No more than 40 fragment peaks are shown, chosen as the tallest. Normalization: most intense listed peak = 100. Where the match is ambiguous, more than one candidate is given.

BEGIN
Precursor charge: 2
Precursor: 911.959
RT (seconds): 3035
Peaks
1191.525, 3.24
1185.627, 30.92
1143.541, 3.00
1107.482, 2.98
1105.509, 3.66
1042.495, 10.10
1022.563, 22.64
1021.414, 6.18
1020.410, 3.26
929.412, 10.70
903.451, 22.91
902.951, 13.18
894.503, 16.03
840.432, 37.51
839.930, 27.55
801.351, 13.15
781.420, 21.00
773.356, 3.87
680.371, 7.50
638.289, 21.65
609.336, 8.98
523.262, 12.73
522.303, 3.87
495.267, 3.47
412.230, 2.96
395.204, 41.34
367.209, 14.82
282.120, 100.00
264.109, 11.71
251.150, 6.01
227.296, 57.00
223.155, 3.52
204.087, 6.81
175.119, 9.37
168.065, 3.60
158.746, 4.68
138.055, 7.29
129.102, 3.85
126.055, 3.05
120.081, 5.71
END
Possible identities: {"SGHIQDYQITASSIFR": "high"}
Mods: none
Chemical formula: C80H123N23O26
Monoisotopic mass: 1821.9010 Da
Intensity explained: 82%
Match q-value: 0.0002
Source protein: EGF-like repeat and discoidin I-like domain-containing protein 3 (EDIL3, O43854)
Location: 327-342
Precursor neutral mass: 1821.903 Da
Annotation:
282.120 b3+
395.204 b4+
840.432 y14++ 13C
1185.627 y10+
839.930 y14++
903.451 prec-NH3++
1022.563 y9+
638.289 b6+
781.420 y7+
894.503 y8+
367.209 a4+
902.951 prec-H2O++
801.351 b7+
523.262 b5+
264.109 b3-H2O+
929.412 b8+
1042.495 b9+
175.119 y1+
609.336 y5+
680.371 y6+
251.150 internal-HI
120.081 immonium F
522.303 y4+
773.356 a7+
223.155 internal-HI-CO
495.267 a5+
1143.541 b10+

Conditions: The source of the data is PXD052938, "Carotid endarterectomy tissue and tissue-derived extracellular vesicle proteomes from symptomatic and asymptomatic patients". Sample source (organism): Homo sapiens. Digestion was done with trypsin. Acquired on Orbitrap Exploris 480 with HCD.